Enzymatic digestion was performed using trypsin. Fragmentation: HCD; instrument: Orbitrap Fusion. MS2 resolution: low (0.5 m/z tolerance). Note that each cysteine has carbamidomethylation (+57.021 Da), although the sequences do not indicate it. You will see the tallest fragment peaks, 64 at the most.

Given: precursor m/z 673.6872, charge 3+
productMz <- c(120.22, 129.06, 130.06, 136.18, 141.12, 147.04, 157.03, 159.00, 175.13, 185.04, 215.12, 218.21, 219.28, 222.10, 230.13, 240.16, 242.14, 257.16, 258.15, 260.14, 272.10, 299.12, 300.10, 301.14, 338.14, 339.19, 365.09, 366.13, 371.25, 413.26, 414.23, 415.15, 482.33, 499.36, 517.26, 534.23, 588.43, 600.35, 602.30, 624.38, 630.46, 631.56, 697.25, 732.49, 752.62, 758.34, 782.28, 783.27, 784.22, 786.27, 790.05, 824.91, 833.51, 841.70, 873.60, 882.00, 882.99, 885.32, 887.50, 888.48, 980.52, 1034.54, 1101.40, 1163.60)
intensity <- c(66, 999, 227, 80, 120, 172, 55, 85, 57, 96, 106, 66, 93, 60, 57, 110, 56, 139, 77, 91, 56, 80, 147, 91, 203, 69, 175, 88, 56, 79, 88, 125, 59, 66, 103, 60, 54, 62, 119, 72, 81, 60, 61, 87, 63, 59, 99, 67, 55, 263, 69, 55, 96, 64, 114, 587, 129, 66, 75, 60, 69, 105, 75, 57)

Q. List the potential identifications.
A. KKPSDDGKEFEQIEQLK
Certainty: 99%

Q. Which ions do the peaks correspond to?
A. 129.06 = y_1-H2O or b_2^2, 882.00 = y_15^2, 147.04 = y_1, 257.16 = b_2, 240.16 = b_2-NH3, 1034.54 = y_8, 517.26 = y_4, 833.51 = y_14^2, 260.14 = y_2, 732.49 = y_12^2, 630.46 = y_5, 413.26 = a_4, 887.50 = y_7, 790.05 = y_13^2, 758.34 = y_6, 1163.60 = y_9, 242.14 = y_2-H2O